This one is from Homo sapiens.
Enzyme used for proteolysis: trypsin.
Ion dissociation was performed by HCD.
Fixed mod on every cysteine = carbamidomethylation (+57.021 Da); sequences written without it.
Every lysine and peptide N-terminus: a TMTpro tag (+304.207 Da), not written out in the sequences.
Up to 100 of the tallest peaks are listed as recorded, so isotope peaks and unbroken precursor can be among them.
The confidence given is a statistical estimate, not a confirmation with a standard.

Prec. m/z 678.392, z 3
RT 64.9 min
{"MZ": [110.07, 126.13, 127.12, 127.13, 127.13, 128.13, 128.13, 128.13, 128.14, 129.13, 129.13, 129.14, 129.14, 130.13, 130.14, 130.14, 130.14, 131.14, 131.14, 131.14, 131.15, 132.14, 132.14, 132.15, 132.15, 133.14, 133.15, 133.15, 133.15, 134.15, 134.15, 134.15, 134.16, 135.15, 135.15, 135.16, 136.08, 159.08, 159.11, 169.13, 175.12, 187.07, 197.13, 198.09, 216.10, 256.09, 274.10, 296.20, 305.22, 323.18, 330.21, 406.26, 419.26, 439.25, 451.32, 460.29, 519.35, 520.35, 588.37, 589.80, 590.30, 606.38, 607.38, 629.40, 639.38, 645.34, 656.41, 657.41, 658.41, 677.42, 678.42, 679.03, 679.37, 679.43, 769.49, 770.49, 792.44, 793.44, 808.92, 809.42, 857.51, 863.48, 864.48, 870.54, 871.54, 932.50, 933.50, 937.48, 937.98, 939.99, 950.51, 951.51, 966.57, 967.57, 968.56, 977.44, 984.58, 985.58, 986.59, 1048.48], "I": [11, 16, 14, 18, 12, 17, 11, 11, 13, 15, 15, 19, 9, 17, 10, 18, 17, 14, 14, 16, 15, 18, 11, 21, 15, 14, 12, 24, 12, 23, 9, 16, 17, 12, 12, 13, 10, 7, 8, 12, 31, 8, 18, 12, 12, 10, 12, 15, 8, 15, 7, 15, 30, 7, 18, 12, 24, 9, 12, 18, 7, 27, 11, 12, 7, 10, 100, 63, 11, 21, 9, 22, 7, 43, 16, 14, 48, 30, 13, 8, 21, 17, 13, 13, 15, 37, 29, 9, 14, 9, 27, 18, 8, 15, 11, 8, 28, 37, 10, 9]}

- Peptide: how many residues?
  Length: 17 residues.

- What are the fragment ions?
    175.12 y1
  460.29 y4
  656.41 y6
  769.49 y7
  870.54 y8
  984.58 y9
  406.26 b1
  519.35 b2
  606.38 b3
  792.44 b5
  863.48 b6
  950.51 b7
  639.38 y6-NH3
  966.57 y9-H2O
  588.37 b3-H2O
  932.50 b7-H2O
  159.08 int SA
  169.13 int PV-CO
  187.07 int AD
  197.13 int PV
  198.09 int NT-H2O
  216.10 int NT
  256.09 int SAD-H2O
  274.10 int SAD
  296.20 int PVV
  305.22 cleaved tag
  126.13 tag reporter
  127.12 tag reporter
  127.13 tag reporter
  127.13 tag reporter
  128.13 tag reporter
  128.13 tag reporter
  128.13 tag reporter
  128.14 tag reporter
  129.13 tag reporter
  129.13 tag reporter
  129.14 tag reporter
  129.14 tag reporter
  130.13 tag reporter
  130.14 tag reporter
  130.14 tag reporter
  130.14 tag reporter
  131.14 tag reporter
  131.14 tag reporter
  131.14 tag reporter
  131.15 tag reporter
  132.14 tag reporter
  132.14 tag reporter
  132.15 tag reporter
  132.15 tag reporter
  133.14 tag reporter
  133.15 tag reporter
  133.15 tag reporter
  133.15 tag reporter
  134.15 tag reporter
  134.15 tag reporter
  134.15 tag reporter
  134.16 tag reporter
  135.15 tag reporter
  135.15 tag reporter
  135.16 tag reporter
  520.35 b2 isotope
  607.38 b3 isotope
  657.41 y6 isotope
  658.41 y6 2nd isotope
  770.49 y7 isotope
  793.44 b5 isotope
  864.48 b6 isotope
  933.50 b7-H2O isotope
  951.51 b7 isotope

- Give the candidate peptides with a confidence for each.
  {"TLSADASVNTLPVVVSR": "99%"}

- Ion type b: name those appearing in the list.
  b1, b2, b3, b5, b6 and b7.

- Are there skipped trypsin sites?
  The peptide contains none.

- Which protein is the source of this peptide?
  La-related protein 4B (LARP4B, Q92615), residues 566 to 582.

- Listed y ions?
  y1, y4, y6, y7, y8 and y9.